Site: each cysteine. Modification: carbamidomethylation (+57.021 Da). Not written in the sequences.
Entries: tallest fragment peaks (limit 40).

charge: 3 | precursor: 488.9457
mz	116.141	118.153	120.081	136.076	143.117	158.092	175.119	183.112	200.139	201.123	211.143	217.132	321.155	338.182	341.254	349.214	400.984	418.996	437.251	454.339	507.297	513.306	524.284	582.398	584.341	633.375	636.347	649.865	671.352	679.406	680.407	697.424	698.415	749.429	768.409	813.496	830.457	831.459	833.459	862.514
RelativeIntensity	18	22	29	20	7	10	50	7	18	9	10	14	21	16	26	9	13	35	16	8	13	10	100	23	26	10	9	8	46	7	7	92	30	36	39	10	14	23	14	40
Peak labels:
imm. F: 120.08
imm. Y: 136.08
y1-NH3: 158.09
y1: 175.12
y2-NH3: 321.16
y2: 338.18
b3: 341.25
b6++: 349.21
y3: 437.25
b4: 454.34
int(K[Dimethyl]LQD): 513.31
y4: 524.28
b5: 582.40
y5: 671.35
b6: 697.42
y6: 768.41
Best candidate: LAK[Dimethyl]LQDPFSVYR, strong, 85%
Modifications: dimethylation on K3
Molecular formula: C69H109N17O18
Monoisotopic mass: 1463.8136 Da
Error: +1.1 ppm
Taxon: Mus musculus

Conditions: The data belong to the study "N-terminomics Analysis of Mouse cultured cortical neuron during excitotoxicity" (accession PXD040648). Biological source: Mus musculus. The sample: strain: C57BL/6; material: primary cortical neurons (embryonic, 7 days in vitro); medium: neurobasal medium with B27; extract: N-terminal peptide enrichment (TAILS); fraction: fraction 2. The protein sample was treated with trypsin for digestion. The instrument in this experiment was LTQ Orbitrap; ions were fragmented by HCD.